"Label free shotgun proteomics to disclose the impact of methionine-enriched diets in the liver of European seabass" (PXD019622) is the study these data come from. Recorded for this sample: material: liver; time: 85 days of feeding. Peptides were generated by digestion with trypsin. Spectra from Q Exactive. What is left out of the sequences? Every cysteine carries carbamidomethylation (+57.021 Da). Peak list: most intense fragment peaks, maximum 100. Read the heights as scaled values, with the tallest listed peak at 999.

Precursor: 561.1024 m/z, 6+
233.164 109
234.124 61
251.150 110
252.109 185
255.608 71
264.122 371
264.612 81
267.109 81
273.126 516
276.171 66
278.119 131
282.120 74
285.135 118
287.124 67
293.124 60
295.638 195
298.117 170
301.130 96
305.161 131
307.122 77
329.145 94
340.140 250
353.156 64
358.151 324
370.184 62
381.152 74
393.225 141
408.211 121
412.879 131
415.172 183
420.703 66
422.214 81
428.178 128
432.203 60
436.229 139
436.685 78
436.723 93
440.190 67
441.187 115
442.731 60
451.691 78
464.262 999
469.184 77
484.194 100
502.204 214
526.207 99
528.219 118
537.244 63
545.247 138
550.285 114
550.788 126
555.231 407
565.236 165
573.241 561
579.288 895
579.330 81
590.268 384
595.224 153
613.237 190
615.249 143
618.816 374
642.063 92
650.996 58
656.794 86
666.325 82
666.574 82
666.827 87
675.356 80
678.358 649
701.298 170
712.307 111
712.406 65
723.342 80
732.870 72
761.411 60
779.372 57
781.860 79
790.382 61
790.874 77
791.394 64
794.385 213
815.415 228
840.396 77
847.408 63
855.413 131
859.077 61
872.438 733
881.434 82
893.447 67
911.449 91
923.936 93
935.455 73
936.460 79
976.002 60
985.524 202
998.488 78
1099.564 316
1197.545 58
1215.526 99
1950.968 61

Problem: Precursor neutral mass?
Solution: 3360.571 Da; that is (m/z − 1.00728) times 6.

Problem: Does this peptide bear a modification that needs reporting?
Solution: No, there is none to report.

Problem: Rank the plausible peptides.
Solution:
1. GYHGSAQPSNEHFKELDDIHNIGHVDAAFR - almost certain, 99%

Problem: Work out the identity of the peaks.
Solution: 393.23 -> y3 | 464.26 -> y4 | 579.29 -> y5 | 678.36 -> y6 | 815.42 -> y7 | 408.21 -> y7++ | 872.44 -> y8 | 436.72 -> y8++ | 985.52 -> y9 | 1099.56 -> y10 | 550.29 -> y10++ | 618.82 -> y11++ | 412.88 -> y11+++ | 675.36 -> y12++ | 732.87 -> y13++ | 790.38 -> y14++ | 911.45 -> y16++ | 855.41 -> y22+++ | 358.15 -> b3 | 415.17 -> b4 | 502.20 -> b5 | 573.24 -> b6 | 287.12 -> b6++ | 701.30 -> b7 | 305.16 -> y2-NH3 | 340.14 -> b3-H2O | 484.19 -> b5-H2O | 555.23 -> b6-H2O | 278.12 -> b6-H2O++ | 545.25 -> a6 | 251.15 -> int IH | 252.11 -> int HN | 267.11 -> int EH | 276.17 -> int FK | 282.12 -> int HGS | 285.14 -> int HF | 301.13 -> int YH | 353.16 -> int HGSA | 381.15 -> int NEH | 422.21 -> int HNIG | 428.18 -> int PSNE | 528.22 -> int NEHF | 565.24 -> int PSNEH | 712.31 -> int PSNEHF | 550.79 -> y10++ M+1
Further peaks fit a co-eluting peptide: NDVAWNFEK, 2+, precursor 561.76. Ions: 329.15 -> b3 | 723.34 -> y5 | 794.39 -> y6 | 893.45 -> y7